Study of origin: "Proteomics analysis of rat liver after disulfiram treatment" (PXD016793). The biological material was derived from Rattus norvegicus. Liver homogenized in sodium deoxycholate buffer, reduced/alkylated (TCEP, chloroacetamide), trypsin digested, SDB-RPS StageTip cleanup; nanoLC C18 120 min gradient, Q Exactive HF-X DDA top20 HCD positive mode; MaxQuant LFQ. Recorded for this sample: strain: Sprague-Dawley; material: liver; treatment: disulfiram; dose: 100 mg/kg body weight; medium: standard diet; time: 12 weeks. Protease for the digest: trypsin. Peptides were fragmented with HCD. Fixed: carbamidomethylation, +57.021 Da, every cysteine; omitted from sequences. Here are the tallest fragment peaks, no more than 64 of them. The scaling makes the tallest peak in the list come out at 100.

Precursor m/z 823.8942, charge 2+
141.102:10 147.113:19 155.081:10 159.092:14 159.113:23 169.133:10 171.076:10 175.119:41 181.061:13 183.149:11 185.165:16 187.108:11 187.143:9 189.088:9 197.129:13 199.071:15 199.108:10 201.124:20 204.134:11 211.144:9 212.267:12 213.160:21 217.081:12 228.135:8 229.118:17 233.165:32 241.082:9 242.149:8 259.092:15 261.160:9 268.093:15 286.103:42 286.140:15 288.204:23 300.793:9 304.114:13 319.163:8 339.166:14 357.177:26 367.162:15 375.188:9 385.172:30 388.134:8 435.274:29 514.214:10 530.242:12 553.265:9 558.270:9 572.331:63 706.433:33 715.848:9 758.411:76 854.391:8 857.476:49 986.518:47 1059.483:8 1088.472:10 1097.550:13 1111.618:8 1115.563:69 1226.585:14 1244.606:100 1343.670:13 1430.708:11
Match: ESSVEEEVWHFLR
Posterior probability: 99%
PTMs: none
Theoretical neutral mass: 1645.7736 Da
Precursor error: +0.1 ppm
Intensity explained: 67%
Cleavages seen: 11 of 12
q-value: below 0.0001
Order taken from the database: E1-S2
Peak identities:
| m/z | ion |
|---|---|
| 1244.606 | y9 |
| 758.411 | y5 |
| 1115.563 | y8 |
| 572.331 | y4 |
| 857.476 | y6 |
| 986.518 | y7 |
| 286.103 | b3-H2O |
| 175.119 | y1 |
| 233.165 | internal FL-CO |
| 385.172 | b4-H2O |
| 435.274 | y3 |
| 288.204 | y2 |
| 159.113 | internal SV-CO |
| 201.124 | internal VE-CO |
| 229.118 | internal VE |
| 199.071 | b2-H2O |
| 259.092 | internal EE |
| 1226.585 | y9-H2O |
| 159.092 | immonium W |
| 304.114 | b3 |
| 1343.670 | y10 |
| 1097.550 | y8-H2O |
| 217.081 | b2 |
| 1430.708 | y11 |
| 187.108 | internal SV |
| 514.214 | b5-H2O |
| 189.088 | a2 |
| 261.160 | internal FL |
| 241.082 | internal EE-H2O |
| 388.134 | internal EEE |